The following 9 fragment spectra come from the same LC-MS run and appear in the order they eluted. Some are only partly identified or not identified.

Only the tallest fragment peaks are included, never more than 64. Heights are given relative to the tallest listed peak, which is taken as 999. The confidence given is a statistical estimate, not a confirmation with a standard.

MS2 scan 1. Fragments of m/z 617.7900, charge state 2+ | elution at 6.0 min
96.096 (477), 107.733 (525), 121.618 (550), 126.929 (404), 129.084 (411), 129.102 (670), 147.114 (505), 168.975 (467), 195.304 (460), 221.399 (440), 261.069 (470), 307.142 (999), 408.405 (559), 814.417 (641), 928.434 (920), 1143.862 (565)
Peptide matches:
1. IERPTTDDC[+57.0215]K, probability 60%
Matched peaks:
| m/z | ion |
|---|---|
| 129.102 | y1-H2O |
| 147.114 | y1 |
| 307.142 | y2 |
| 928.434 | b8 |

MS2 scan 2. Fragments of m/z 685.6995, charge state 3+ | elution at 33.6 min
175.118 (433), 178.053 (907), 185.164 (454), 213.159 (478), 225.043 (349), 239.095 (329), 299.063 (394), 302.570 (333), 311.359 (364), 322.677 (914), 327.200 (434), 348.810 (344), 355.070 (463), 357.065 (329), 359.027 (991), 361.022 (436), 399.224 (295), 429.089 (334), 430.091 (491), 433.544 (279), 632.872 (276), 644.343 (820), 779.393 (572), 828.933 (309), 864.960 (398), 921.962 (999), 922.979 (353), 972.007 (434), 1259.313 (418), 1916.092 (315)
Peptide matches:
1. LVDAVLNKNESLDPESRR, probability 90%
Protein match: Peptidase M3A/M3B catalytic domain-containing protein (ASPBRDRAFT_54188, A0A1L9UL03)
Matched peaks:
| m/z | ion |
|---|---|
| 175.118 | y1 |
| 185.164 | a2 |
| 213.159 | b2 |
| 322.677 | y5 2+ |
| 327.200 | int VLN |
| 399.224 | b4 |
| 644.343 | y5 |
| 779.393 | y13 2+ |
| 828.933 | y14 2+ |
| 921.962 | y16 2+ |

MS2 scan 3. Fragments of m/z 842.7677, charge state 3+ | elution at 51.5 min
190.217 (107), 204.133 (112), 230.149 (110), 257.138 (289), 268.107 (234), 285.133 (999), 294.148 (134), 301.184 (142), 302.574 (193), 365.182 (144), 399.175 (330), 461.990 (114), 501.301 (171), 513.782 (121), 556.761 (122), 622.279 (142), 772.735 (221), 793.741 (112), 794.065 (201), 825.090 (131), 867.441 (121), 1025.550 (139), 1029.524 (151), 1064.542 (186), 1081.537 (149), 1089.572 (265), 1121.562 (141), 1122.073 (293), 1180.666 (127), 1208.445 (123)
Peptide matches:
1. FHNAAGQVQELPRDAVLDSLAM[+15.9949]K, probability 60%
Matched peaks:
| m/z | ion |
|---|---|
| 230.149 | y2-CH4SO |
| 257.138 | a2 |
| 285.133 | b2 |
| 294.148 | y2 |
| 301.184 | y3-CH4SO |
| 365.182 | y3 |
| 399.175 | b3 |
| 501.301 | y5-CH4SO |
| 793.741 | y22 3+ |
| 867.441 | b16 2+ |
| 1064.542 | y20 2+ |
| 1081.537 | b20 2+ |
| 1089.572 | y21-CH4SO 2+ |
| 1121.562 | y21 2+ |
| 1122.073 | y21 2+ M+1 |

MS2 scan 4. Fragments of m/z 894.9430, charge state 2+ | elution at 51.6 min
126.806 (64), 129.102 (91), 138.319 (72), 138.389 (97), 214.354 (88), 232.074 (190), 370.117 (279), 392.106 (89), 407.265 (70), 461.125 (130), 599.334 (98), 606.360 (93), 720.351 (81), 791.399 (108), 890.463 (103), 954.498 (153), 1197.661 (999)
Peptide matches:
1. AC[+57.0215]C[+57.0215]SIPPIVAQGYQPK, probability 90%
Protein match: Dienelactone hydrolase domain-containing protein (ASPBRDRAFT_45203, A0A1L9UE08)
Matched peaks:
| m/z | ion |
|---|---|
| 129.102 | y1-H2O |
| 232.074 | b2 |
| 392.106 | b3 |
| 407.265 | int PPIV |
| 461.125 | b4-H2O |
| 599.334 | y11 2+ |
| 606.360 | int PPIVAQ |
| 791.399 | y7 |
| 890.463 | y8 |
| 1197.661 | y11 |

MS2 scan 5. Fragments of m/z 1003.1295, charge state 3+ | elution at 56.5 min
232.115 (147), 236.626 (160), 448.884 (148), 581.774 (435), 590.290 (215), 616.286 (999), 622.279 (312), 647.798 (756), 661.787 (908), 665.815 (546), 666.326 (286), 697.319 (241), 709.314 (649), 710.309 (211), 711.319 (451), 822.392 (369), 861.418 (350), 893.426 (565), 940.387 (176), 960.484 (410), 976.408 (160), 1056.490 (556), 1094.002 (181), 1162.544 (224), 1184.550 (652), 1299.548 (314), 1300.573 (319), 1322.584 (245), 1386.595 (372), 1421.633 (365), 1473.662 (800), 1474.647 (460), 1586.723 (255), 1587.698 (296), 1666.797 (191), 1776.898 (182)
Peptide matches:
1. SLEGHSHIVSDC[+57.0215]VISSDGAYALSSSWDK, probability 90%
Protein match: Uncharacterized protein (ASPBRDRAFT_39823, A0A1L9USF9)
Matched peaks:
| m/z | ion |
|---|---|
| 581.774 | b11 2+ |
| 622.279 | y5 |
| 661.787 | b12 2+ |
| 709.314 | y6 |
| 711.319 | b13 2+ |
| 822.392 | y7 |
| 861.418 | b8 |
| 893.426 | y8 |
| 960.484 | b9 |
| 1056.490 | y9 |
| 1162.544 | b11 |
| 1184.550 | y11 |
| 1322.584 | b12 |
| 1386.595 | y13 |
| 1421.633 | b13 |
| 1473.662 | y14 |
| 1586.723 | y15 |

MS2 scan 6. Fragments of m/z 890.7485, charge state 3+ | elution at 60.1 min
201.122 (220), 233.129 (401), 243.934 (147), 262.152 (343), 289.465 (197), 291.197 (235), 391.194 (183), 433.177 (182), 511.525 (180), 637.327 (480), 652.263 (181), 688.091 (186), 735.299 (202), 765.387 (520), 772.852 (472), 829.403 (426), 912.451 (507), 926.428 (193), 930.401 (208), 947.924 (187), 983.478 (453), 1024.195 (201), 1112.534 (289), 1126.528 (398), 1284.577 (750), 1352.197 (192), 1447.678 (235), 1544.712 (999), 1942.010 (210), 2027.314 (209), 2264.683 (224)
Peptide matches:
1. VTADGKEQPAEPYGDEAFQFVESR, probability 90%
Protein match: Probable endonuclease LCL3 (ASPBRDRAFT_124683, A0A1L9ULF2)
Matched peaks:
| m/z | ion |
|---|---|
| 201.122 | b2 |
| 262.152 | y2 |
| 391.194 | y3 |
| 637.327 | y5 |
| 765.387 | y6 |
| 772.852 | y13 2+ |
| 829.403 | b8 |
| 912.451 | y7 |
| 983.478 | y8 |
| 1112.534 | y9 |
| 1126.528 | b11 |
| 1284.577 | y11 |
| 1544.712 | y13 |

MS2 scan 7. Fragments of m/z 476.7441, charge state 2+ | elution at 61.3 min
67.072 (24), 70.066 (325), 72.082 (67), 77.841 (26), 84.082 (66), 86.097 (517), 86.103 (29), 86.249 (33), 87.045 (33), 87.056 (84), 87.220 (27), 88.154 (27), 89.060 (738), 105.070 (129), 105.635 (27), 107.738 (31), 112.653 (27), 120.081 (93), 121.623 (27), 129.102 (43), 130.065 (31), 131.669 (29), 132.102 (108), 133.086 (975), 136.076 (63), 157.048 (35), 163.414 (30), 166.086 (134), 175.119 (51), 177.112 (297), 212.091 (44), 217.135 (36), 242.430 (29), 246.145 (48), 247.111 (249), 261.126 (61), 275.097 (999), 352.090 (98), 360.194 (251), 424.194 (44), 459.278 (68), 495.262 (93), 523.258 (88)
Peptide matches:
1. VM[+15.9949]LYPSNI, probability 99%
Protein match: Ribosomal protein L35Ae (ASPBRDRAFT_26215, A0A1L9UVP2)
Matched peaks:
| m/z | ion |
|---|---|
| 70.066 | immonium P |
| 72.082 | immonium V |
| 86.097 | immonium L/I |
| 87.056 | immonium N |
| 132.102 | y1 |
| 136.076 | immonium Y |
| 246.145 | y2 |
| 247.111 | b2 |
| 360.194 | b3 |
| 495.262 | a4 |
| 523.258 | b4 |

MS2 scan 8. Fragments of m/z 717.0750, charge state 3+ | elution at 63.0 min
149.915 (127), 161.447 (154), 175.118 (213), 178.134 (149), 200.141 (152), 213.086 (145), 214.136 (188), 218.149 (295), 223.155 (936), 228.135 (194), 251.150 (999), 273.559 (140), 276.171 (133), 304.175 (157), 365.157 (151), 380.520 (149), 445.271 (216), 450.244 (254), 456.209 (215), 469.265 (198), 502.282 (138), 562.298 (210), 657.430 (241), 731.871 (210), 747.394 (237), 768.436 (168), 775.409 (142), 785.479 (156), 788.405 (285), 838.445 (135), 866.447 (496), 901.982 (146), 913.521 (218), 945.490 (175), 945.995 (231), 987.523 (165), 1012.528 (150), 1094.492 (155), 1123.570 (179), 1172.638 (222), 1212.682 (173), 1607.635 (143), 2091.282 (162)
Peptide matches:
1. HIAFKPGSVDAIQQVINIAK, probability 90%
Protein match: Fatty acid synthase subunit beta (ASPBRDRAFT_194025, A0A1L9UV02)
Matched peaks:
| m/z | ion |
|---|---|
| 218.149 | y2 |
| 223.155 | a2 |
| 228.135 | int QV |
| 251.150 | b2 |
| 276.171 | int FK |
| 304.175 | b3-H2O |
| 445.271 | y4 |
| 456.209 | int PGSVD |
| 469.265 | b4 |
| 562.298 | b11 2+ |
| 657.430 | y6 |
| 768.436 | y15-NH3 2+ |
| 785.479 | y7 |
| 838.445 | b8 |
| 1123.570 | b11 |
| 1212.682 | y11 |

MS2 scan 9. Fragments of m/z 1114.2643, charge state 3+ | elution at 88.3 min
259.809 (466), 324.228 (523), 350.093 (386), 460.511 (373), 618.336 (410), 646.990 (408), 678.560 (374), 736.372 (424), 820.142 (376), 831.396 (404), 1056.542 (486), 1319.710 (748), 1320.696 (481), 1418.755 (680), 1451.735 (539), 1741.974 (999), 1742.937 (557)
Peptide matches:
1. SGGVKDDITEENILQPLLVSTSAIELAAETVK, probability 60%
Matched peaks:
| m/z | ion |
|---|---|
| 618.336 | y6 |
| 736.372 | b14 2+ |
| 1319.710 | y13 |
| 1418.755 | y14 |
| 1741.974 | y17 |

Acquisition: The analysed material came from Aspergillus brasiliensis CBS 101740. Experimental condition: strain: CBS 101740; material: conidia; treatment: pulsed light; dose: 1.24 J/cm2. The sample was digested using trypsin. Spectra were acquired on Q Exactive HF.